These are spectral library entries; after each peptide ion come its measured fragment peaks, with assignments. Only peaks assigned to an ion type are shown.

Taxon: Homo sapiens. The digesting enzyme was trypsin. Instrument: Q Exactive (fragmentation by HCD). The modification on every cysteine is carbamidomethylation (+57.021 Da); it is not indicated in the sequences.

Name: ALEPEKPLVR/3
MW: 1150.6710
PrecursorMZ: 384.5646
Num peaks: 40
102.06 10 Imm-E
112.09 1 Imm-R-NH3
157.13 67 a2
158.09 2 y1-NH3
175.12 18 y1
183.15 3 internal PL-CO
185.13 23 b2
185.16 3 internal LV-CO
199.11 14 internal EP-CO
209.09 7 internal EP-H2O
211.14 3 internal PL
213.16 1 internal LV
215.14 7 internal LE-CO
227.10 13 internal EP
240.13 24 internal EK-H2O
242.67 5 y4(2+)
243.13 3 internal LE
256.18 5 y2-H2O
257.16 3 y2-NH3
258.14 3 internal EK
274.19 6 y2
280.18 2 y7(3+)
298.20 2 y5-NH3(2+)
306.71 5 y5(2+)
310.21 2 internal PLV
337.19 1 internal PEK-H2O
355.20 4 internal PEK
362.23 2 y6-H2O(2+)
371.23 1 y6(2+)
387.27 6 y3
419.76 31 y7(2+)
467.30 6 y4-NH3
475.28 33 y8-H2O(2+)
484.32 100 y4
595.39 1 y5-NH3
612.42 27 y5
723.45 2 y6-H2O
724.44 1 y6-NH3
741.46 22 y6
838.51 9 y7
Assignment confidence: 99%